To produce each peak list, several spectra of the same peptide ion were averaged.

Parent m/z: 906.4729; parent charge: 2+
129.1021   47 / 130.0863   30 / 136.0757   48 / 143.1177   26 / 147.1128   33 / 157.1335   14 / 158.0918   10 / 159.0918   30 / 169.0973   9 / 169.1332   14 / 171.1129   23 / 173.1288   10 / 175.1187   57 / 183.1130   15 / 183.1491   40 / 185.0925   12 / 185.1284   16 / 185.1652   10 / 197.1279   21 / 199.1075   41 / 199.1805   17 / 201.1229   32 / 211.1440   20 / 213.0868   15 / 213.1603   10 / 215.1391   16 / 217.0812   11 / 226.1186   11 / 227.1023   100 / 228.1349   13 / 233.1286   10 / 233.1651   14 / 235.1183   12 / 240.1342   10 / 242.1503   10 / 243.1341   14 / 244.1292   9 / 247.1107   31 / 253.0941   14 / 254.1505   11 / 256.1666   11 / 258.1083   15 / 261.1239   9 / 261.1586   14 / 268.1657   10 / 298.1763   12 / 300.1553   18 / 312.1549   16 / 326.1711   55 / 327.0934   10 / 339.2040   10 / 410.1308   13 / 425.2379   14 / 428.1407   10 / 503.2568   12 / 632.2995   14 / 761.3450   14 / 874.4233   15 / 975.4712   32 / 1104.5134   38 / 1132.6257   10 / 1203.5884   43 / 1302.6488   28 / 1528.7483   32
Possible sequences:
* GLLPEVVETIEEQAER (0.99)
Elemental formula: C78H130N20O29
Monoisotopic mass: 1810.9313 Da
Share of listed intensity explained: 31%
Bonds covered: 11 of 15
Protein: NAD-dependent malic enzyme (maeA, P26616)
Protein's organism: Escherichia coli
Residues the ladder does not order: G1-L2, P4-E5, Q13-E15
Fragment assignments:
m/z 175.12: y_1
m/z 503.26: y_4
m/z 632.30: y_5
m/z 761.35: y_6
m/z 874.42: y_7
m/z 975.47: y_8
m/z 1104.51: y_9
m/z 1203.59: y_10
m/z 1302.65: y_11
m/z 1528.75: y_13
m/z 171.11: b_2
m/z 158.09: y_1-NH3
m/z 143.12: a_2
m/z 326.17: int PEV
m/z 425.24: int PEVV

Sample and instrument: Sample: Escherichia coli. Precursors were fragmented using HCD.